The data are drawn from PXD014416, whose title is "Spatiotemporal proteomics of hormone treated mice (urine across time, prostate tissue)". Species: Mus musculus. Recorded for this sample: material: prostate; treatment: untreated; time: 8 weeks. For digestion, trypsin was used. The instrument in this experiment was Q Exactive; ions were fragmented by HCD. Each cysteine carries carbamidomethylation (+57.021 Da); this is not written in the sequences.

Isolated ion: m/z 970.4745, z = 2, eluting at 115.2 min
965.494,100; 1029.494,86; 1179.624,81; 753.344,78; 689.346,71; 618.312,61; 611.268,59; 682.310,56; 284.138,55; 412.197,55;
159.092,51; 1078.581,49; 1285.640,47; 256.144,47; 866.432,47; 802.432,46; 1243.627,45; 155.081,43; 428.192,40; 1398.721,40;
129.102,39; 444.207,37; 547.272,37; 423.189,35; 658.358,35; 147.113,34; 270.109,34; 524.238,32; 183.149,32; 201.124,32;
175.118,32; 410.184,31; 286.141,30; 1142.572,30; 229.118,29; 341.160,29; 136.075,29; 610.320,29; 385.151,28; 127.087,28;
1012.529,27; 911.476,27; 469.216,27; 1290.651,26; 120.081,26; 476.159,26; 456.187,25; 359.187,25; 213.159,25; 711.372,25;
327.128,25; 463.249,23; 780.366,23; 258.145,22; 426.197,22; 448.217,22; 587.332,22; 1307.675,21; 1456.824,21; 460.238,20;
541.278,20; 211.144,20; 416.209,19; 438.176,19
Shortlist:
- IDGPWQTIYLAASTM[Oxidation]EK (99%)
PTMs: oxidation on M15
Calculated monoisotopic mass: 1938.9397 Da
Backbone bonds with an ion: 12 of 16
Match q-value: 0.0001
Precursor neutral mass: 1938.934 Da
Interpreted peaks:
- y1, 147.113
- y3, 423.189
- y4, 524.238
- y5, 611.268
- y6, 682.310
- y7, 753.344
- y8, 866.432
- y9, 1029.494
- y10, 1142.572
- y11, 1243.627
- b2, 229.118
- b3, 286.141
- b8, 911.476
- y1-H2O, 129.102
- y4-CH4SO, 460.238
- y5-CH4SO, 547.272
- y6-CH4SO, 618.312
- y7-CH4SO, 689.346
- y8-CH4SO, 802.432
- y9-CH4SO, 965.494
- y10-CH4SO, 1078.581
- y11-CH4SO, 1179.624
- b7-H2O, 780.366
- b13-H2O, 1398.721
- a2, 201.124
- a3, 258.145
- internal DGP, 270.109
- internal GPW, 341.160
- internal PWQ, 412.197
- internal DGPW, 456.187
- internal GPWQ, 469.216
- imm Y, 136.075
- imm W, 159.092